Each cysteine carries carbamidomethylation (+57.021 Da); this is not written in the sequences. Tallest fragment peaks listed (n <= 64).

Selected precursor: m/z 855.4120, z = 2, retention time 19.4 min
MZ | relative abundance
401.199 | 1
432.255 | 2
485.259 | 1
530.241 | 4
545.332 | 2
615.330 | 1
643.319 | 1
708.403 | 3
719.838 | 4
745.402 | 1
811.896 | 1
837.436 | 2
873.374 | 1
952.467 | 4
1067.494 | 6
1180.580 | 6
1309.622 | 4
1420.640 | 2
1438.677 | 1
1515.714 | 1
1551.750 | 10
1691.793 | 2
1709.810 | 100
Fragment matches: b4 at 401.199, y3 at 432.255, internal LEEL at 485.259, b5 at 530.241, y4 at 545.332, a6 at 615.330, b6 at 643.319, y5 at 708.403, y11++ at 719.838, y13++ at 811.896, y6 at 837.436, b8 at 873.374, y7 at 952.467, y8 at 1067.494, y9 at 1180.580, y10 at 1309.622, y11-H2O at 1420.640, y11 at 1438.677, y12 at 1551.750, precursor at 1709.810
Proposed sequence: SALEELDDEYLKER 99%
Calculated monoisotopic mass: 1708.8156 Da; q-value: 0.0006; Measured neutral mass: 1708.809 Da

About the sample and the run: The protein sample was treated with trypsin for digestion. The peptides were measured on timsTOF Pro.